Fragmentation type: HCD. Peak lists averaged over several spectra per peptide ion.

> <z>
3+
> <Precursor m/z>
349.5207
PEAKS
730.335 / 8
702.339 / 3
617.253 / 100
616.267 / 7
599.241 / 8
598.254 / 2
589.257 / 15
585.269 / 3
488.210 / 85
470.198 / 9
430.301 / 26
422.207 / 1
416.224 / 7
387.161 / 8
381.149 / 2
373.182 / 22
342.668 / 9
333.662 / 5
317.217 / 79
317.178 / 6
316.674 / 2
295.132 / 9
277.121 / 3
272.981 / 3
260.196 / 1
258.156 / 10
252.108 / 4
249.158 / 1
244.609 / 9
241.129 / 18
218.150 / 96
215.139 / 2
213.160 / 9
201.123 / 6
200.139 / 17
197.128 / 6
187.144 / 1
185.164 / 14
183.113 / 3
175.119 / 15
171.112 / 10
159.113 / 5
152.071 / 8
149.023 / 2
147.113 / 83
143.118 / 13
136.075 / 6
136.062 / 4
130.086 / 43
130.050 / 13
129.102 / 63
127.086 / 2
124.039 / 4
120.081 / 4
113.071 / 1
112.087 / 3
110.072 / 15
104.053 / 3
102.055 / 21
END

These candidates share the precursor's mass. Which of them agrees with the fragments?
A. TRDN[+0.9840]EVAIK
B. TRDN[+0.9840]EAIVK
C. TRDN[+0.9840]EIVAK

Choose C, TRDN[+0.9840]EIVAK. Looking at matched b and y ions, we get 8 for A, 7 for B and 11 for C.

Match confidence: almost certain, 99%
Peak identities:
102.055: E immonium
112.087: R-NH3 immonium
129.102: y1-H2O
130.086: y1-NH3
143.118: int(VA-CO)
147.113: y1
159.113: y3 2+
171.112: int(VA)
185.164: int(IV-CO)
200.139: y2-H2O
201.123: y2-NH3
213.160: int(IV)
218.150: y2
241.129: b2-NH3
244.609: b4 2+
258.156: b2
317.217: y3
373.182: b3
387.161: int(RDN[+0.9840])
430.301: y4
470.198: b4-H2O
488.210: b4
589.257: a5
599.241: b5-H2O
617.253: b5
702.339: a6
730.335: b6